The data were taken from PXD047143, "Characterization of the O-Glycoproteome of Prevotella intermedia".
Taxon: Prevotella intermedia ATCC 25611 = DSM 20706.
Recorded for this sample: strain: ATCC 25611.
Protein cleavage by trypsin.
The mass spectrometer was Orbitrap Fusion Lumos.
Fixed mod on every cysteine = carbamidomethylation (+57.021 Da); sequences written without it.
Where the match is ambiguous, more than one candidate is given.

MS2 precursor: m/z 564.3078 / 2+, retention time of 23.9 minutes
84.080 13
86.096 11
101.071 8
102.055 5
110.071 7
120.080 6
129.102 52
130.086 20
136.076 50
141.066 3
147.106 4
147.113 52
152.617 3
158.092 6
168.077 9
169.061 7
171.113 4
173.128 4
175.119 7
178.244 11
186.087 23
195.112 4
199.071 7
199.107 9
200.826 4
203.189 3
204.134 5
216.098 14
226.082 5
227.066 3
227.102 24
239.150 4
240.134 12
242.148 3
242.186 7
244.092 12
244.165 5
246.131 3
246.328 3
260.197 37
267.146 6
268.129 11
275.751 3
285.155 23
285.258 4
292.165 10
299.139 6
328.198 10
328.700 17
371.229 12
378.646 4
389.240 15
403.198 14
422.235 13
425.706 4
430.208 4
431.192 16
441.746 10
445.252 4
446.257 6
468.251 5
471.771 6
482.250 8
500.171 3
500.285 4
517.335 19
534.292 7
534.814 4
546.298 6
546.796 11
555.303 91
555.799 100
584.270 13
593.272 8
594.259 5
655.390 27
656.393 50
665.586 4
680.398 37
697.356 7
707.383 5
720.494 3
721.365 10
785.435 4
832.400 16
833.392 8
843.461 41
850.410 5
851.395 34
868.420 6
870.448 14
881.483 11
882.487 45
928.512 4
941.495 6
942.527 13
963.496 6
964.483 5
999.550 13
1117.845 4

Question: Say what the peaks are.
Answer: p-NH3++ (555.799) | p-H2O++ (555.303) | y1 (147.113) | y1-H2O (129.102) | imm(Y) (136.076) | y6 (843.461) | y5 (680.398) | y2 (260.197) | b7-NH3 (851.395) | b3 (285.155) | b2 (186.087) | y1-NH3 (130.086) | y4 (517.335) | b4-NH3 (431.192) | y3 (389.240) | y8 (999.550) | int YYKE (584.270) | y6++ (422.235) | imm(K-NH3) (84.080) | y7 (942.527) | y3-H2O (371.229) | b3-NH3 (268.129) | imm(L/I) (86.096) | int YK (292.165) | b6-H2O (721.365) | b2-H2O (168.077) | b5-H2O (593.272) | b8-H2O++ (482.250) | a1 (101.071) | b2-NH3 (169.061) | y2-H2O (242.186) | int YKEI (534.292) | b3-H2O (267.146) | b8-H2O (963.496) | a2 (158.092) | y7++ (471.771) | b7 (868.420) | imm(E) (102.055) | b7-H2O (850.410) | b8-NH3 (964.483) | b5-NH3 (594.259) | b7-H2O++ (425.706) | b4-H2O (430.208)

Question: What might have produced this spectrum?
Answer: QGVYYKEIK, almost certain

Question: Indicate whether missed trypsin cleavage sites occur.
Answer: missed=1; after K6.

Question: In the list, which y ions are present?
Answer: y1, y2, y3, y4, y5, y6, y7 and y8.

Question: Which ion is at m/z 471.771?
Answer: Ion: y7++. m/z: 471.771. Corresponds to the last 7 residues (VYYKEIK), charge 2+.

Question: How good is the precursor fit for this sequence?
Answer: Calculated m/z 564.3084 implies an error of -1.1 ppm.